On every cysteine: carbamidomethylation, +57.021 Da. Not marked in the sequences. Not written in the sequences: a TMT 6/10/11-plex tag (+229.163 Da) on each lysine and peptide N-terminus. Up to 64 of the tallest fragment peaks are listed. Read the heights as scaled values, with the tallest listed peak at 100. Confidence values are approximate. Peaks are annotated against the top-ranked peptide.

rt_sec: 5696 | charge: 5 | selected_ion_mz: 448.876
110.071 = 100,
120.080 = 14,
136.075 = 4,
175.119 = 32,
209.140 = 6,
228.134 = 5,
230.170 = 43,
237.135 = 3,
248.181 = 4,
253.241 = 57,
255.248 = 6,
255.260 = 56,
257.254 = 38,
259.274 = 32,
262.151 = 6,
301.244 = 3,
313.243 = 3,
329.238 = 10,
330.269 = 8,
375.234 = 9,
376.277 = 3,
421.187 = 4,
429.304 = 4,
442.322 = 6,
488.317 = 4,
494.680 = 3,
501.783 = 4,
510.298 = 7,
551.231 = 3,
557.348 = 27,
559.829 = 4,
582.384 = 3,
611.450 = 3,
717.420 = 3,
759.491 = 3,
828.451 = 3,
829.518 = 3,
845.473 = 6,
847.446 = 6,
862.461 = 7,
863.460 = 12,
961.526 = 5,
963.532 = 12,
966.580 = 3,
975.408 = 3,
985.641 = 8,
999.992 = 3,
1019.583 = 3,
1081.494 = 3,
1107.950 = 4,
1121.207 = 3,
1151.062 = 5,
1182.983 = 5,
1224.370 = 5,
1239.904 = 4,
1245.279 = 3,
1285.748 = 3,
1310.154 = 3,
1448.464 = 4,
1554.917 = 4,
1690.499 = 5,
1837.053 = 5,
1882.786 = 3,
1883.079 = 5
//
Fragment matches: y1 at 175.119; y3 at 421.187; y6 at 1019.583; y6(2+) at 510.298; y7(2+) at 559.829; b1 at 329.238; b2 at 442.322; b3 at 557.348; b5 at 985.641; y6-NH3(2+) at 501.783; a1 at 301.244; internal LKMD at 717.420; immonium H at 110.071; whole tag at 230.170
What it could be: {"VLDKAHVQLKMDR": 0.99}
Explained intensity: 39% | Bond coverage: 8 of 12 | From protein: Tektin (MGAL_10B037938, A0A8B6HQ37) | Location: 230-242 | Precursor neutral mass: 2239.344 Da | Order not fixed by the main ion series: K4-A5, Q8-K10, M11-D12

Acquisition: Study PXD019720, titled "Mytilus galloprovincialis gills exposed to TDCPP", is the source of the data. Source species: Mytilus galloprovincialis. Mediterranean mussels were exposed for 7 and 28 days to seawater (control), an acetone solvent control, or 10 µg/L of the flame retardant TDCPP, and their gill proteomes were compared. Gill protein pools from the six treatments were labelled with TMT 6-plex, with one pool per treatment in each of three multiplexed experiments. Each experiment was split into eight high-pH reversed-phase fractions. Experimental condition: run type: fraction series; material: gills; mixed conditions: control, solvent control (acetone) and TDCPP 10 µg/L at 7 and 28 days; extract: high pH reversed-phase peptide fraction; fraction: fraction 7. Proteins were proteolysed with trypsin. Instrument used: LTQ Orbitrap Elite.